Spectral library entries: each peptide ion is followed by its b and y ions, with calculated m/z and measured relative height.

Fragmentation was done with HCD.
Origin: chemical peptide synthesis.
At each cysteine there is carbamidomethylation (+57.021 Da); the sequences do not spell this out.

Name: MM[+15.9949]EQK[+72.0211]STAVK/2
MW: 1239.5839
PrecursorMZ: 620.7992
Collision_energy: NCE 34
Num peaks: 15
147.113 44 y(1)
246.181 22 y(2)
279.083 41 b(2)
317.218 15 y(3)
368.654 3 b(5) 2+
408.126 8 b(3)
418.266 16 y(4)
505.298 31 y(5)
536.184 5 b(4)
555.279 9 y(9) 2+
705.414 43 y(6)
736.300 5 b(5)
833.473 31 y(7)
962.515 100 y(8)
1109.551 14 y(9)

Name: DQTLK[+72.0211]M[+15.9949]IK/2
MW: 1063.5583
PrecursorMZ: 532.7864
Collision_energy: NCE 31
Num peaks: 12
147.113 79 y(1)
244.093 74 b(2)
260.197 44 y(2)
345.140 24 b(3)
407.232 47 y(3)
411.244 5 y(6) 2+
607.348 65 y(4)
658.341 13 b(5)
720.432 64 y(5)
805.376 3 b(6)
821.480 100 y(6)
949.539 1 y(7)

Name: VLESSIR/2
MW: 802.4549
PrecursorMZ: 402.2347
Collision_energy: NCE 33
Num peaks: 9
175.119 24 y(1)
213.160 11 b(2)
231.637 1 y(4) 2+
288.203 3 y(2)
342.202 1 b(3)
375.235 11 y(3)
462.267 41 y(4)
591.310 100 y(5)
704.394 39 y(6)

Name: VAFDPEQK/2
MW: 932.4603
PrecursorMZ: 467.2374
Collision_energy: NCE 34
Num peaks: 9
147.113 25 y(1)
171.113 25 b(2)
251.137 2 y(4) 2+
275.171 22 y(2)
404.214 4 y(3)
501.267 100 y(4)
616.294 12 y(5)
763.362 16 y(6)
834.399 15 y(7)

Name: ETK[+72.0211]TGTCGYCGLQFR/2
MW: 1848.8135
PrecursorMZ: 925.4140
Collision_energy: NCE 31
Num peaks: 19
175.119 73 y(1)
231.098 21 b(2)
322.187 75 y(2)
431.214 38 b(3)
450.246 100 y(3)
500.737 8 y(8) 2+
532.261 17 b(4)
563.330 27 y(4)
589.283 7 b(5)
620.352 98 y(5)
631.276 4 y(10) 2+
690.330 2 b(6)
710.311 1 y(12) 2+
780.382 3 y(6)
850.361 3 b(7)
907.383 2 b(8)
1000.467 36 y(8)
1070.446 2 b(9)
1318.567 2 y(11)

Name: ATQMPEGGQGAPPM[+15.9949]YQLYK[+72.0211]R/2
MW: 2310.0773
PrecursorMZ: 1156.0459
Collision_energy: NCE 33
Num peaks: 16
175.119 28 y(1)
301.151 39 b(3)
375.235 15 y(2)
432.191 6 b(4)
538.298 14 y(3)
651.382 13 y(4)
779.441 10 y(5)
940.454 5 y(16) 2+
942.504 13 y(6)
1028.447 4 b(11)
1186.593 13 y(8)
1283.645 100 y(9)
1354.682 6 y(10)
1411.704 16 y(11)
1653.805 6 y(14)
1879.901 10 y(16)

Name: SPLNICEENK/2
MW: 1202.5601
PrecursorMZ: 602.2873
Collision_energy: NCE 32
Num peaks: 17
147.113 27 y(1)
185.092 100 b(2)
261.156 40 y(2)
298.176 34 b(3)
390.198 14 y(3)
396.681 1 y(6) 2+
412.219 27 b(4)
519.241 19 y(4)
525.303 10 b(5)
558.771 66 y(9) 2+
679.272 79 y(5)
792.356 41 y(6)
814.376 1 b(7)
906.399 91 y(7)
943.419 5 b(8)
1019.483 57 y(8)
1116.535 2 y(9)